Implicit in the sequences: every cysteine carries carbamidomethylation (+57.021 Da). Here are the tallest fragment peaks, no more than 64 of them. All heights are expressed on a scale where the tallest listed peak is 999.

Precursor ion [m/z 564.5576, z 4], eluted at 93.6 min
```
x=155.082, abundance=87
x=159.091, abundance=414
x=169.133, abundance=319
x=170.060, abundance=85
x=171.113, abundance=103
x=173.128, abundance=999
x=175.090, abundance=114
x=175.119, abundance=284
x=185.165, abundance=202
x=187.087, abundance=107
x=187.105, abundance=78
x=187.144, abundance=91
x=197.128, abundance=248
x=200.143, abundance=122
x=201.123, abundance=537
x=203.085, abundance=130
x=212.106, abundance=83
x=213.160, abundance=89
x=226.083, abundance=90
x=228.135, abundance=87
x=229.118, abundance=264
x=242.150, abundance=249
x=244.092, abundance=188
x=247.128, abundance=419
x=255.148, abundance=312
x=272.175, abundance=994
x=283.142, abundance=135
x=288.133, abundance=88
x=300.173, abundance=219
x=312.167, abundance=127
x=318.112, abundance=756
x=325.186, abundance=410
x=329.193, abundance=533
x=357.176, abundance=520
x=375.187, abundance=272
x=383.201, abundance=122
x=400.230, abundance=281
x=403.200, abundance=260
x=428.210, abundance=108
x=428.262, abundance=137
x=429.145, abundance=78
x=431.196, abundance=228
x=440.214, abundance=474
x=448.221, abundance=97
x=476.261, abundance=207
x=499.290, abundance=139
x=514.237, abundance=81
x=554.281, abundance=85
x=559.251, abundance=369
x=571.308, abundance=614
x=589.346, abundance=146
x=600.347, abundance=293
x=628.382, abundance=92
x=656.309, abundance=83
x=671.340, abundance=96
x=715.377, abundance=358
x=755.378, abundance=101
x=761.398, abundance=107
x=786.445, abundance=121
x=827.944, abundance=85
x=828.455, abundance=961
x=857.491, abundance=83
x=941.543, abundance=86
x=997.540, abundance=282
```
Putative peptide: TVWTIGHVNLHPNASSIVPGR
Est. probability: 0.90
Alternatives: -
Mods: none
Chemical formula: C101H159N31O28
Calculated monoisotopic mass: 2254.1971 Da
Mass error: +1.9 ppm
Cleavages seen: 8 of 20
Taxon: Ruegeria pomeroyi
Observed mass: 2254.201 Da
Explained peaks:
175.119,y1
329.193,y3
428.262,y4
628.382,y6
786.445,y8
997.540,y10
827.944,y16 2+
201.123,b2
312.167,y3-NH3
173.128,a2
283.142,int. PNA
159.091,immonium W

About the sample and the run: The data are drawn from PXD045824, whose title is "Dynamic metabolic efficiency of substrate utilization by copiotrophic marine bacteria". The study covers Alteromonas macleodii and Ruegeria pomeroyi DSS-3. Experimental condition: strain: DSS-3; material: cells; medium: glucose + acetate. Proteins were digested with trypsin. Acquisition instrument: Orbitrap Fusion.